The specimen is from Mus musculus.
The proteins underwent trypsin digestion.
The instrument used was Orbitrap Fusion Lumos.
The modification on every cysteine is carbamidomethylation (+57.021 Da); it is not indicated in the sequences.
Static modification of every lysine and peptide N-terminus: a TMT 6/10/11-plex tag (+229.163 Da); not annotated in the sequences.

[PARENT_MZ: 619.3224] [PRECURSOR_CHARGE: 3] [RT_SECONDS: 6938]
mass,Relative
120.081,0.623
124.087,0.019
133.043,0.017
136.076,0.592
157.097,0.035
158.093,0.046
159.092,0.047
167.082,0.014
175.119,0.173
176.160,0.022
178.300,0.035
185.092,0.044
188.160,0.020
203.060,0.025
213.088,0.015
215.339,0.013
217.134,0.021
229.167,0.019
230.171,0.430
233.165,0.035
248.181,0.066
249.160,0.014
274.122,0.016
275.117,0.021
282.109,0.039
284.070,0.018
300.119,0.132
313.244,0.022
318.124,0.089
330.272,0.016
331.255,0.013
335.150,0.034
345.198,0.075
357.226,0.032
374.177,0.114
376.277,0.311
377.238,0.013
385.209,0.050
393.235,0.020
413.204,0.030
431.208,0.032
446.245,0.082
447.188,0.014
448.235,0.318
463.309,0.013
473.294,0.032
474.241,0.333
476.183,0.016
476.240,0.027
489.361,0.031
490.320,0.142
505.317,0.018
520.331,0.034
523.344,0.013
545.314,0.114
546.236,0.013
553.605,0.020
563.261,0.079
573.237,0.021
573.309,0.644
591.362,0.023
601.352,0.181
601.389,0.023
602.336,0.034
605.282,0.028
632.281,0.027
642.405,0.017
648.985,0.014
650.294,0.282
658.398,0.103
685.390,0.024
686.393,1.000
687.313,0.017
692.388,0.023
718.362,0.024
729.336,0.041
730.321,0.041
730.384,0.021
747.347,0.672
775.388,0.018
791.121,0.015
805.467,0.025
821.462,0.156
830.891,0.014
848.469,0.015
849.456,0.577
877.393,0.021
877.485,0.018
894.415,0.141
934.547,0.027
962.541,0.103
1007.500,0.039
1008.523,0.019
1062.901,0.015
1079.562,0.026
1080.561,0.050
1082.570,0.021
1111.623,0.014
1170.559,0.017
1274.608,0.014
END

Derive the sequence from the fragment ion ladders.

Precursor m/z 619.3224, charge 3+, neutral mass 1854.945 Da.

In the y series, reading runs from the C-terminus and begins at water plus a proton (19.018):
y1 175.119: +156.101 = R
y2 335.150: +160.031 = C(+57.02)
y3 448.235: +113.085 = L/I
y4 563.261: +115.026 = D
y5 650.294: +87.033 = S
y6 747.347: +97.053 = P
y7 894.415: +147.068 = F
y8 1007.500: +113.085 = L/I
y9 1170.559: +163.059 = Y
What is left from the last y ion to MH+: 685.39 = a stretch that the mass alone does not identify

Series: b; read from: N-terminus; start: a proton (1.007):
b1 345.198: +344.191 = D with the terminal +229.16
b2 474.241: +129.043 = E
b3 573.309: +99.068 = V
b4 686.393: +113.084 = L/I
b5 849.456: +163.063 = Y
b6 962.541: +113.085 = L/I

DEVLYLFPSDLCR matches; calculated mass 1854.939 Da. Caveat: nothing in these steps tells L from I.

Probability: 99%
What each peak is:
m/z 175.119: y1
m/z 335.150: y2
m/z 448.235: y3
m/z 563.261: y4
m/z 650.294: y5
m/z 747.347: y6
m/z 374.177: y6^2
m/z 894.415: y7
m/z 1007.500: y8
m/z 1170.559: y9
m/z 345.198: b1
m/z 474.241: b2
m/z 573.309: b3
m/z 686.393: b4
m/z 849.456: b5
m/z 962.541: b6
m/z 158.093: y1-NH3
m/z 318.124: y2-NH3
m/z 431.208: y3-NH3
m/z 546.236: y4-NH3
m/z 632.281: y5-H2O
m/z 729.336: y6-H2O
m/z 730.321: y6-NH3
m/z 877.393: y7-NH3
m/z 446.245: a2
m/z 545.314: a3
m/z 658.398: a4
m/z 821.462: a5
m/z 934.547: a6
m/z 157.097: internal PS-CO
m/z 167.082: internal PS-H2O
m/z 185.092: internal PS
m/z 274.122: internal LC
m/z 282.109: internal PSD-H2O
m/z 300.119: internal PSD
m/z 413.204: internal PSDL
m/z 447.188: internal FPSD
m/z 476.183: internal SDLC
m/z 573.237: internal PSDLC
m/z 120.081: Imm-F
m/z 133.043: Imm-C(cam)
m/z 136.076: Imm-Y
m/z 230.171: tag ion